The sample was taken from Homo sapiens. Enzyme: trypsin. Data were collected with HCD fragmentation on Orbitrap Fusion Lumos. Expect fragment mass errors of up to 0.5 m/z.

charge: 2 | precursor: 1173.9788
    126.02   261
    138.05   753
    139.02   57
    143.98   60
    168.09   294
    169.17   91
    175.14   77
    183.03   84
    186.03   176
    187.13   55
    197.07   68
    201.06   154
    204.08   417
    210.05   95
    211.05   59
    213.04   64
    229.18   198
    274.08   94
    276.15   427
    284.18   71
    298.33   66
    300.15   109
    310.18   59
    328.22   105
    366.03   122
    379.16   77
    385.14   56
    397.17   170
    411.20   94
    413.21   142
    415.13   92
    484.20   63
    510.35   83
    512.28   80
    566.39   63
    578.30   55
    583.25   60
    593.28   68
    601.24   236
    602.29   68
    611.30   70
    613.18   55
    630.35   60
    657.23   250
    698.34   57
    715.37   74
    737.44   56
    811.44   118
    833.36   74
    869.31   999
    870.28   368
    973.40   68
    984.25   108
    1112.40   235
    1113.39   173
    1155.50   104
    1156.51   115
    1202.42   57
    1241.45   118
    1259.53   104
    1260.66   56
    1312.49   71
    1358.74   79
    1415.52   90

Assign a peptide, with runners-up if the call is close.
1. EVVSLTEACCAEGADPDCYDTR, almost certain, 99%

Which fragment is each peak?
  175.14 y1
  276.15 y2
  657.23 y5
  869.31 y7
  984.25 y8
  1112.40 y10
  1241.45 y11
  1312.49 y12
  1415.52 y13
  229.18 b2
  328.22 b3
  415.13 b4
  310.18 b3-18
  397.17 b4-18
  510.35 b5-18
  611.30 b6-18
  811.44 b8-18
  201.06 a2
  300.15 a3
  601.24 a6
  870.28 y7 M+1
  1113.39 y10 M+1

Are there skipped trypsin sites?
None were missed.